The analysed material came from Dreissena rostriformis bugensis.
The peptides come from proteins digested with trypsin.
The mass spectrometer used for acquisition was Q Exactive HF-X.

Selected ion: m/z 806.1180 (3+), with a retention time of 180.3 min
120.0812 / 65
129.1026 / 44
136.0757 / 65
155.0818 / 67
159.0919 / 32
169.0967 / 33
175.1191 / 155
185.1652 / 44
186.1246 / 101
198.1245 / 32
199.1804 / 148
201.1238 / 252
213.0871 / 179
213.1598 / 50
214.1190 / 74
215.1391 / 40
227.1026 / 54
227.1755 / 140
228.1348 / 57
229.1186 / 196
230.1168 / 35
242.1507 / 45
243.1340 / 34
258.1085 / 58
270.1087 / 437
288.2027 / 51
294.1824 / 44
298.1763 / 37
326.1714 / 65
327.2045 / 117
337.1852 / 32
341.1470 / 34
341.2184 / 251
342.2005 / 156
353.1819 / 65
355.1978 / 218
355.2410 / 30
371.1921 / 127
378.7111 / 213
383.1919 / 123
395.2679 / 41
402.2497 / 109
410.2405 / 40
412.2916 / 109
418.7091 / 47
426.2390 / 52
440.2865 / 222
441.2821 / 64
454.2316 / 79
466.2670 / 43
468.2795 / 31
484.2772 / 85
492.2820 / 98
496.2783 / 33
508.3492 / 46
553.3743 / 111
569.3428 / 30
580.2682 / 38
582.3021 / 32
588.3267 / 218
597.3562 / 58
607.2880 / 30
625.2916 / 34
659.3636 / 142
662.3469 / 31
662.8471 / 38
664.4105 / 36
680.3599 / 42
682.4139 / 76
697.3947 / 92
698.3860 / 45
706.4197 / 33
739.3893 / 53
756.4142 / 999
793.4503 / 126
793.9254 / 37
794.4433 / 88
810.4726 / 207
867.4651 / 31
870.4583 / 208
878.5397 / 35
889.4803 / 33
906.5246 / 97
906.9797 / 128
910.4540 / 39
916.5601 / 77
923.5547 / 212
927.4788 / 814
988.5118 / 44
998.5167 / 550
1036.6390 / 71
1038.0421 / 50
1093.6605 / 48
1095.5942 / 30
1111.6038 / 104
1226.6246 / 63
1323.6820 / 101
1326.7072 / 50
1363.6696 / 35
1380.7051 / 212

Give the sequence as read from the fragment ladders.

Precursor at m/z 806.1180 and 3+, hence neutral mass 2415.332 Da.

The y ions, taken from the C-terminus, build up from water plus a proton (19.018):
y1 175.1191: +156.1013 = R
y2 288.2027: +113.0836 = L/I
y3 402.2497: +114.0470 = N
y4 588.3267: +186.0770 = W
y5 659.3636: +71.0369 = A
y6 756.4142: +97.0506 = P
y7 870.4583: +114.0441 = N
y8 927.4788: +57.0205 = G
y9 998.5167: +71.0379 = A
y10 1111.6038: +113.0871 = L/I
y11 1226.6246: +115.0208 = D
y12 1323.6820: +97.0574 = P
y13 1380.7051: +57.0231 = G
Last y -> MH+ (whole peptide): 1035.63 = an unread stretch

b ions, from the N-terminus, starting at a proton (1.007):
b2 227.1755: +226.1682 = possibly L/I + L/I
b3 341.2184: +114.0429 = N
b4 440.2865: +99.0681 = V
b5 553.3743: +113.0878 = L/I
b6 682.4139: +129.0396 = E
b7 810.4726: +128.0587 = Q
b8 923.5547: +113.0821 = L/I
b9 1036.6390: +113.0843 = L/I
b10 1093.6605: +57.0215 = G

Partial sequence: [226.1682]NVLEQLLGPDLAGNPAWNLR. I and L are not distinguished.

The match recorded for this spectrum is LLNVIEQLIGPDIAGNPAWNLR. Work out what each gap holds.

LL weighs 226.168, for the gap of 226.1682.
Total: 2415.327 Da calculated, 2415.332 Da from the precursor.

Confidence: very strong
Explained peaks:
m/z 155.0818: int. GP
m/z 159.0919: imm W
m/z 169.0967: int. PA
m/z 175.1191: y1
m/z 185.1652: int. VI-CO
m/z 186.1246: int. NV-CO
m/z 199.1804: a2
m/z 201.1238: int. DI-CO
m/z 213.0871: int. PD
m/z 213.1598: int. VI
m/z 214.1190: int. NV
m/z 215.1391: int. IE-CO
m/z 227.1755: b2
m/z 228.1348: int. LN
m/z 229.1186: int. DI
m/z 242.1507: int. QL
m/z 243.1340: int. IE
m/z 258.1085: int. EQ
m/z 270.1087: int. GPD
m/z 288.2027: y2
m/z 326.1714: int. PDI
m/z 327.2045: int. LNV
m/z 341.2184: b3
m/z 342.2005: int. VIE
m/z 353.1819: int. IEQ-H2O
m/z 371.1921: int. IEQ
m/z 378.7111: y6²⁺
m/z 383.1919: int. IGPD
m/z 402.2497: y3
m/z 412.2916: a4
m/z 440.2865: b4
m/z 454.2316: int. PDIAG
m/z 484.2772: int. IEQL
m/z 553.3743: b5
m/z 582.3021: int. PAWNL
m/z 588.3267: y4
m/z 659.3636: y5
m/z 662.3469: y12²⁺
m/z 662.8471: y12²⁺ M+1
m/z 682.4139: b6
m/z 739.3893: y6-NH3
m/z 756.4142: y6
m/z 793.4503: b7-NH3
m/z 810.4726: b7
m/z 870.4583: y7
m/z 906.5246: b8-NH3
m/z 910.4540: y8-NH3
m/z 923.5547: b8
m/z 927.4788: y8
m/z 998.5167: y9
m/z 1036.6390: b9
m/z 1093.6605: b10
m/z 1095.5942: y20²⁺
m/z 1111.6038: y10
m/z 1226.6246: y11
m/z 1323.6820: y12
m/z 1363.6696: y13-NH3
m/z 1380.7051: y13